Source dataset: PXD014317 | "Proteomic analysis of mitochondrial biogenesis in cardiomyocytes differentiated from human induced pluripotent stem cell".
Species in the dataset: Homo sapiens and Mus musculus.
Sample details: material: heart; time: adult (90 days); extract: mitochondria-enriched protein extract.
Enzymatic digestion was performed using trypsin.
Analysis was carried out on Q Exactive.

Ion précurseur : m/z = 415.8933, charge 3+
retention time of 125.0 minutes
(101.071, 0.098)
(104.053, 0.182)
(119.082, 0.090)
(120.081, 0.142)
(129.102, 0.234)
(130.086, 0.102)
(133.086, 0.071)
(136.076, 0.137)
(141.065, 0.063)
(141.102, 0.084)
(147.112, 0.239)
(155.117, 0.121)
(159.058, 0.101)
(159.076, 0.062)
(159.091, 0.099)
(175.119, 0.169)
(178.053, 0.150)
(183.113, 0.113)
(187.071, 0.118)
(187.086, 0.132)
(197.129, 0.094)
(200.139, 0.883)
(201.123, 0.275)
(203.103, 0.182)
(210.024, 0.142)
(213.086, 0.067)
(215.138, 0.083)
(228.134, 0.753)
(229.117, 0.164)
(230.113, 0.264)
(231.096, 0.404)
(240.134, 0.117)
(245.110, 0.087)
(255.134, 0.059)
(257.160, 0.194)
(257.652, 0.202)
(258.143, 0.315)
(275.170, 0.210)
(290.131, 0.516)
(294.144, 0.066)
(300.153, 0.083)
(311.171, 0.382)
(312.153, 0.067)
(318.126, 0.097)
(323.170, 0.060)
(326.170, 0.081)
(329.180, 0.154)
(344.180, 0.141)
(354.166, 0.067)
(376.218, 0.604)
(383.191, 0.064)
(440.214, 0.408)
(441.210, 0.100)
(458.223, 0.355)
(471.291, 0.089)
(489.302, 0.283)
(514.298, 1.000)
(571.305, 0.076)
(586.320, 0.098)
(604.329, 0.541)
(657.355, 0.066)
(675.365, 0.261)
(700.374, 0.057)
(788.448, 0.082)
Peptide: NITEIADLTQK
Probability: 0.99
Mods: none
Theoretical neutral mass: 1244.6612 Da
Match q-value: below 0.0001
Order not shown by the fragments: N1-I2
Ion assignments:
  101.071 immonium Q
  129.102 y1-H2O
  130.086 y1-NH3
  147.112 y1
  159.076 AD-CO internal
  187.071 AD internal
  197.129 IT-H2O internal
  200.139 a2
  201.123 DL-CO internal
  203.103 TE-CO internal
  213.086 TE-H2O internal
  215.138 IT internal
  228.134 b2
  229.117 DL internal
  230.113 TQ internal
  231.096 TE internal
  257.160 y2-H2O
  258.143 y2-NH3
  275.170 y2
  300.153 IAD internal
  311.171 b3-H2O
  312.153 b3-NH3
  326.170 ITE-H2O internal
  329.180 b3
  344.180 ITE internal
  376.218 y3
  440.214 b4-H2O
  458.223 b4
  471.291 y4-H2O
  489.302 y4
  571.305 b5
  586.320 y5-H2O
  604.329 y5
  657.355 y6-H2O
  675.365 y6
  788.448 y7